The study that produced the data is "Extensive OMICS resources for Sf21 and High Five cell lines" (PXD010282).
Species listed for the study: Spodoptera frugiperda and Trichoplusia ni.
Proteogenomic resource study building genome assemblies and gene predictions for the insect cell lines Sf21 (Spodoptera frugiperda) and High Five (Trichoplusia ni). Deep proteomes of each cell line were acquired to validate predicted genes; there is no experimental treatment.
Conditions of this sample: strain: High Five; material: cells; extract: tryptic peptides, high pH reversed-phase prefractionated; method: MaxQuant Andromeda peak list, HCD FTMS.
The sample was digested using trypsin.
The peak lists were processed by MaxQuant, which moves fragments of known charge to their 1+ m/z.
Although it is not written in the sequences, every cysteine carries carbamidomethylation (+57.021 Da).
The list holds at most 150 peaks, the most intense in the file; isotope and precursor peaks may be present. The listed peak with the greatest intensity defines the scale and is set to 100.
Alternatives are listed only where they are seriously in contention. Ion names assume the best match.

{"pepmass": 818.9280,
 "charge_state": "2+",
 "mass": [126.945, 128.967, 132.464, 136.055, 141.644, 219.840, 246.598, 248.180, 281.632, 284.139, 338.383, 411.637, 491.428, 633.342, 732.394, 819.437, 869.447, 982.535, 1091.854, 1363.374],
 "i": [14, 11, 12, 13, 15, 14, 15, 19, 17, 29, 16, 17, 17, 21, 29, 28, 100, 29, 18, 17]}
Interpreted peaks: 732.39 (y6), 869.45 (y7 +H), 982.54 (y8 +I), 633.34 (y10++ +PW), 284.14 (PW internal)
Call: (-17.03)-QFLPWIHIDDLTR - 0.90
Calculated monoisotopic mass: 1635.8409 Da | Bond coverage: 4 of 12 | From protein: Epimerase family protein SDR39U1 isoform X1 (LOC113496065, A0A7E5VRH2) | Measured neutral mass: 1635.841 Da